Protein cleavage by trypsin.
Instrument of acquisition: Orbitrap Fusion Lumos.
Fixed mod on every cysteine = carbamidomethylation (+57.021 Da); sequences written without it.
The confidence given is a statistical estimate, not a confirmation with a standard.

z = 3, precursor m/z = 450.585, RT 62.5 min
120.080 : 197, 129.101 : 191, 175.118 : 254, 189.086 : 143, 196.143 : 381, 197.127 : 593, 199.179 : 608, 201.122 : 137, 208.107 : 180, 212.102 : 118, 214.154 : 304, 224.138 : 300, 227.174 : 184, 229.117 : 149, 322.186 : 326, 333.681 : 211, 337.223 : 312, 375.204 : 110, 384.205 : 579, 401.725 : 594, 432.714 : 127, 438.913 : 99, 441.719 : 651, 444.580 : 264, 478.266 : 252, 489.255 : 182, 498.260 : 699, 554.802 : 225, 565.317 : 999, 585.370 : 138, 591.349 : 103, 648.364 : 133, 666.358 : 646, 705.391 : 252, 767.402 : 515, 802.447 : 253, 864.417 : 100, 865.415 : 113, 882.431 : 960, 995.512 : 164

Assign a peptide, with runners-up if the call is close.
QLLLDTTDKFR
Assignment confidence: 0.99

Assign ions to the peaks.
y1 +R at 175.12, y2 +F at 322.19, y5 +TDK at 666.36, y5^2 at 333.68, y6 +T at 767.40, y6^2 at 384.21, y7 +D at 882.43, y7^2 at 441.72, y8 +L at 995.51, y8^2 at 498.26, y9^2 +L at 554.80, y6-H2O^2 at 375.20, y7-H2O at 864.42, y7-H2O^2 at 432.71, y8-H2O^2 at 489.26, b2-H2O at 224.14, b3-H2O at 337.22, a2 at 214.15, p-H2O^3 at 444.58, internal LL-CO at 199.18, internal LD-CO at 201.12, internal LL at 227.17, internal LD at 229.12, Imm-F at 120.08

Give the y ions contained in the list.
y1, y2, y5, y6, y7, y8 and y9.

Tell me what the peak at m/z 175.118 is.
At m/z 175.118: y1, corresponding to the last residue (R), charge 1+.